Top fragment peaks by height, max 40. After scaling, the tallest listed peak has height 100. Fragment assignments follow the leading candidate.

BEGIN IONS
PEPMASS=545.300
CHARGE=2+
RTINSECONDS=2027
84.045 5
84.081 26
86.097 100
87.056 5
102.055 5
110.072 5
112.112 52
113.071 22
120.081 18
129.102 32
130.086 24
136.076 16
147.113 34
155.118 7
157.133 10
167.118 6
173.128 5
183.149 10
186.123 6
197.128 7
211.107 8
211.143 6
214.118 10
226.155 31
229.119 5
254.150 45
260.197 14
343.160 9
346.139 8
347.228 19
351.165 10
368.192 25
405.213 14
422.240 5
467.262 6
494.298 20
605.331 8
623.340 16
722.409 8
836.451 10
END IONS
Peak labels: 147.113 [y1 +K], 260.197 [y2 +L], 347.228 [y3 +S], 494.298 [y4 +F], 623.340 [y5 +E], 722.409 [y6 +V], 836.451 [y7 +N], 254.150 [b2 +(+26)-LN], 368.192 [b3 +N], 467.262 [b4 +V], 129.102 [y1-H2O], 130.086 [y1-NH3], 605.331 [y5-H2O], 351.165 [b3-NH3], 112.112 [a1], 226.155 [a2], 186.123 [internal-NV-CO], 211.107 [internal-VE-H2O], 214.118 [internal-NV], 229.119 [internal-VE], 343.160 [internal-NVE], 84.045 [imm E-H2O], 84.081 [imm K-NH3], 86.097 [imm L/I], 87.056 [imm N], 102.055 [imm E], 120.081 [imm F]
Top candidate: (+26)-LNNVEFSLK [0.85]
Mods: an acetaldehyde adduct on the N-terminus
Backbone bonds with an ion: 7 of 8
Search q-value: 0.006
From protein: Histone-lysine N-methyltransferase, H3 lysine-79 specific (DOT1, Q04089)
Residues: 449-457
Organism: Saccharomyces cerevisiae
Observed mass: 1088.585 Da

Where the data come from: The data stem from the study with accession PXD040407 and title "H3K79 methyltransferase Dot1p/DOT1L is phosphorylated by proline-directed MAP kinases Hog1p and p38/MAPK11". organism=Saccharomyces cerevisiae. The study maps sites on the H3K79 methyltransferase Dot1p that are phosphorylated by the MAP kinase Hog1p, using in vitro kinase assays with dead-kinase controls (Hog1p-K52R, Hog1p-D144A) to rule out co-purified kinases. This entry holds one run: Dot1p purified from a yeast hog1 slt2 double-knockout strain. Experimental condition: material: purified Dot1p protein (gel band). Cleavage enzyme: trypsin. Recorded on Q Exactive HF.